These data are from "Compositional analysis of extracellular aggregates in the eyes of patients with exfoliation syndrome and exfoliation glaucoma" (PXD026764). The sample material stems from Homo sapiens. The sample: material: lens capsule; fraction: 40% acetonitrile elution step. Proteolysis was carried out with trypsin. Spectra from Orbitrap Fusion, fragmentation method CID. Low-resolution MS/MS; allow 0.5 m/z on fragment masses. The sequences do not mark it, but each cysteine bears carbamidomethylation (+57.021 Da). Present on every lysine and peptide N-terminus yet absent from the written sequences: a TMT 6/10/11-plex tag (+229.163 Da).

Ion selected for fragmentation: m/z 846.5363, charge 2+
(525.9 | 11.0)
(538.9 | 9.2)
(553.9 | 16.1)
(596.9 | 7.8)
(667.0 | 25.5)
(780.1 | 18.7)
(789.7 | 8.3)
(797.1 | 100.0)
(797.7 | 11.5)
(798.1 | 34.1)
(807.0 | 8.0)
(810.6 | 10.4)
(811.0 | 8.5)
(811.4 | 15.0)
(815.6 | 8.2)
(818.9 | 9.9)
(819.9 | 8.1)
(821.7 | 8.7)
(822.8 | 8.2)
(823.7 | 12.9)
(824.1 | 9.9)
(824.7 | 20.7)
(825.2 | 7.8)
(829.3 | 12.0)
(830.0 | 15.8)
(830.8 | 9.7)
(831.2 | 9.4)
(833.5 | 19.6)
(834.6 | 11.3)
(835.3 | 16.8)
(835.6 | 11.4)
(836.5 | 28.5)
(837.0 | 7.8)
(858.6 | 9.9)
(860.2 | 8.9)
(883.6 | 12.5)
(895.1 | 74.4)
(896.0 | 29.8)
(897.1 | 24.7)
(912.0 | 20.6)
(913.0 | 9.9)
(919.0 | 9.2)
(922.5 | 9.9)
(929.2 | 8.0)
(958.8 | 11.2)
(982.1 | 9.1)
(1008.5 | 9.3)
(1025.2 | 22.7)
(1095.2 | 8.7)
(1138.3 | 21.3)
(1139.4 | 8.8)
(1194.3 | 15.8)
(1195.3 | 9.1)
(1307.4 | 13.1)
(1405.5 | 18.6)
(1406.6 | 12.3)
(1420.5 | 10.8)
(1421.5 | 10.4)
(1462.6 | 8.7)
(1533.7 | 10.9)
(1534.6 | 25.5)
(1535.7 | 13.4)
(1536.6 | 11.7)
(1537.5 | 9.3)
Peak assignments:
mz,ion
596.9,y5+
797.1,y7+ +SL
1025.2,y9+ +ID
1138.3,y10+ +L
1405.5,y13+ +PGL
553.9,b4+
667.0,b5+ +L
780.1,b6+ +I
895.1,b7+ +D
982.1,b8+ +S
1095.2,b9+ +L
1194.3,b10+ +V
1307.4,b11+ +L
1420.5,b12+ +L
525.9,a4+
837.0,p-H2O++
896.0,b7+ 13C
1139.4,y10+ 13C
1195.3,b10+ 13C
1406.6,y13+ 13C
1421.5,b12+ 13C
Possible sequences:
1) GPGLLIDSLVLLPR | almost certain
Modifications: only the fixed ones | Molecular formula: C76[13C]4H139N18[15N]O20 | Monoisotopic mass: 1691.0548 Da | Error: +1.9 ppm | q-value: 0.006 | Organism: Homo sapiens | Order not shown by the fragments: P2-L4, P13-R14